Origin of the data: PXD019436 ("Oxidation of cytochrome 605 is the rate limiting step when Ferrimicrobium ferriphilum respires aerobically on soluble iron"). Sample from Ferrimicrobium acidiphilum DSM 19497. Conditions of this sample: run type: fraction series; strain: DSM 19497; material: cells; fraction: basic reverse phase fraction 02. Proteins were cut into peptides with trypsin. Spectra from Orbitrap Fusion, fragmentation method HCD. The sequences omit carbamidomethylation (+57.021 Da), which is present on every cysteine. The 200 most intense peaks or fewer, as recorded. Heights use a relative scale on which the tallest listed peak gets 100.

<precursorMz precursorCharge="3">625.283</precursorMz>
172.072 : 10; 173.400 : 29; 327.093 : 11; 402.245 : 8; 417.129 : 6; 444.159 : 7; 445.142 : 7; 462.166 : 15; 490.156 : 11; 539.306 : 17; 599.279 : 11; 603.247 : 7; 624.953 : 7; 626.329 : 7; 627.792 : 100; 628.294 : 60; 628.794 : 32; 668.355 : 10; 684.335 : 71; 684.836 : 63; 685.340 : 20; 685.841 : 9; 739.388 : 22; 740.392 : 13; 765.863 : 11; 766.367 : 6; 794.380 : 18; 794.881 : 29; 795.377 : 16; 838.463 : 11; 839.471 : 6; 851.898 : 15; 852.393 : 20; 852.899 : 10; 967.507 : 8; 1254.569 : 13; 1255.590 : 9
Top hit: GNDGYIGDDEVAQ[Deamidated]HGIGR (99%)
Modified residues: deamidation on Q13 | Chemical formula: C77H116N24O31 | Calculated monoisotopic mass: 1872.8238 Da | Matched intensity: 89% | Cleavages seen: 12 of 17 | From protein: 1,4-dihydroxy-2-naphthoyl-CoA synthase (menB1, A0A0D8FU93) | Residues: 81-98 | Organism: Ferrimicrobium acidiphilum | Order taken from the database: G1-N2, G15-R18
Fragment matches: 402.25 y4, 539.31 y5, 668.36 y6, 739.39 y7, 838.46 y8, 967.51 y9, 599.28 y11^2, 1254.57 y12, 627.79 y12^2, 684.34 y13^2, 765.86 y14^2, 794.38 y15^2, 851.90 y16^2, 172.07 b2, 327.09 b4-NH3, 490.16 b5-NH3, 603.25 b6-NH3, 417.13 int GDDE, 628.29 y12^2 13C, 628.79 y12^2 13C2, 684.84 y13^2 13C, 685.34 y13^2 13C2, 685.84 y13^2 13C3, 740.39 y7 13C, 766.37 y14^2 13C, 794.88 y15^2 13C, 795.38 y15^2 13C2, 839.47 y8 13C, 852.39 y16^2 13C, 852.90 y16^2 13C2